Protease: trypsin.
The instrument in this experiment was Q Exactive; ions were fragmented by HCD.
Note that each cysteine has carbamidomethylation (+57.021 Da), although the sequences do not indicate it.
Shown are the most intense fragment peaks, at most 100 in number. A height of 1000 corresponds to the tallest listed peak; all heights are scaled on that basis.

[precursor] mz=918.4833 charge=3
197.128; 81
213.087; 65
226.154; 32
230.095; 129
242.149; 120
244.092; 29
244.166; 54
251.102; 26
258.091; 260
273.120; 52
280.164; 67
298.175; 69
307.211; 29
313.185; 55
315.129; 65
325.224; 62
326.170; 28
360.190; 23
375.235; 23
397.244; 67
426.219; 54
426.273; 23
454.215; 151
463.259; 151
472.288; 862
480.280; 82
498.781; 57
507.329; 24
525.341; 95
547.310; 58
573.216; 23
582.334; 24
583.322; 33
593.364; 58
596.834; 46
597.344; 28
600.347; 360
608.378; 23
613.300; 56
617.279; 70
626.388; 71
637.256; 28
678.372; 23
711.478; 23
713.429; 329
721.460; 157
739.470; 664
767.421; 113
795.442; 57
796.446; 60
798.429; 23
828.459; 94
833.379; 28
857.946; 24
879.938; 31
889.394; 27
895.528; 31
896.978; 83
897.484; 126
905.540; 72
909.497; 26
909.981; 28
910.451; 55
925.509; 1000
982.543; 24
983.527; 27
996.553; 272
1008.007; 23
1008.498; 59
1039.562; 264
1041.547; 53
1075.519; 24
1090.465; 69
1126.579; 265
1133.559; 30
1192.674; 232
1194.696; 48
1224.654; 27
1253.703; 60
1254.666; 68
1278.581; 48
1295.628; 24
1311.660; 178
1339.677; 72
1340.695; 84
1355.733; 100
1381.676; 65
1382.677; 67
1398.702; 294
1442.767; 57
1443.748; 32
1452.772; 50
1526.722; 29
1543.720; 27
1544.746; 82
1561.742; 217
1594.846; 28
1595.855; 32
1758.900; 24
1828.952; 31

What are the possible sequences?
- KPVTVTIPCPVYSGQSNPDIQPSLR (confidence 0.99)

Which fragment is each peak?
| m/z | ion |
|---|---|
| 197.128 | int. PV |
| 213.087 | int. PD |
| 226.154 | b2 |
| 230.095 | int. PC-CO |
| 242.149 | int. IQ |
| 251.102 | int. YS |
| 258.091 | int. PC |
| 273.120 | int. SGQ |
| 280.164 | int. PVT-H2O |
| 298.175 | int. PVT |
| 307.211 | b3-H2O |
| 325.224 | b3 |
| 326.170 | int. PDI |
| 360.190 | int. PVY |
| 375.235 | y3 |
| 397.244 | int. PVTV |
| 426.273 | b4 |
| 454.215 | int. PCPV |
| 463.259 | y8^2+ |
| 472.288 | y4 |
| 498.781 | b9^2+ |
| 507.329 | b5-H2O |
| 525.341 | b5 |
| 547.310 | b10^2+ |
| 582.334 | y5-H2O |
| 583.322 | y5-NH3 |
| 596.834 | b11^2+ |
| 600.347 | y5 |
| 608.378 | b6-H2O |
| 617.279 | int. PCPVY |
| 626.388 | b6 |
| 678.372 | b12^2+ |
| 711.478 | a7 |
| 713.429 | y6 |
| 721.460 | b7-H2O |
| 739.470 | b7 |
| 828.459 | y7 |
| 857.946 | b16^2+ |
| 925.509 | y8 |
| 996.553 | b9 |
| 1039.562 | y9 |
| 1126.579 | y10 |
| 1192.674 | b11 |
| 1311.660 | y12 |
| 1355.733 | b12 |
| 1381.676 | y13-NH3 |
| 1382.677 | y13-NH3 iso1 |
| 1398.702 | y13 |
| 1442.767 | b13 |
| 1544.746 | y14-NH3 |
| 1561.742 | y14 |

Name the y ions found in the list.
y3, y4, y5, y6, y7, y8, y9, y10, y12, y13 and y14.

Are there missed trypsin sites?
None present.

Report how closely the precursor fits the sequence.
The error is +2.3 ppm, given a calculated m/z of 918.4812.